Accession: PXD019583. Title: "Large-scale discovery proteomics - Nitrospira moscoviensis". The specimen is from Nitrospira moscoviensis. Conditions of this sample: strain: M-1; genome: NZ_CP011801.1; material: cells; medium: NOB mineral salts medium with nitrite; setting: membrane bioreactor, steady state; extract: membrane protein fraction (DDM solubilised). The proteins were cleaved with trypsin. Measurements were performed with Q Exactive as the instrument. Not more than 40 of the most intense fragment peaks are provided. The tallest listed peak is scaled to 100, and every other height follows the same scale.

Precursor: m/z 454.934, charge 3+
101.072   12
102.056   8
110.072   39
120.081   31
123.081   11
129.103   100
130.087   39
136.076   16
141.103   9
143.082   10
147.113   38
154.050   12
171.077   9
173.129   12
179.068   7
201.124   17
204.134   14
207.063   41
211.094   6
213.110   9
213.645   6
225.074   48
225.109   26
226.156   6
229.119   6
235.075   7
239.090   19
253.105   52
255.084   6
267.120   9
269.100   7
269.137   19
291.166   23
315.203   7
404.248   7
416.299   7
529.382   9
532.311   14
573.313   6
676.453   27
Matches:
1. KYRAALQGALSGK, probability 90%
Modifications: none
Formula: C60H103N19O17
Monoisotopic mass: 1361.7779 Da
Explained intensity: 36%
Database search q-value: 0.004
Protein's organism: Nitrospira moscoviensis
Residues whose order the peaks leave open: K1-Q7, G8-A9
Peaks accounted for: {"y1": 147.113, "y2": 204.134, "y3": 291.166, "y4": 404.248, "y6": 532.311, "y1-H2O": 129.103, "y1-NH3": 130.087, "b5-NH3": 573.313, "immonium Q": 101.072, "immonium Y": 136.076}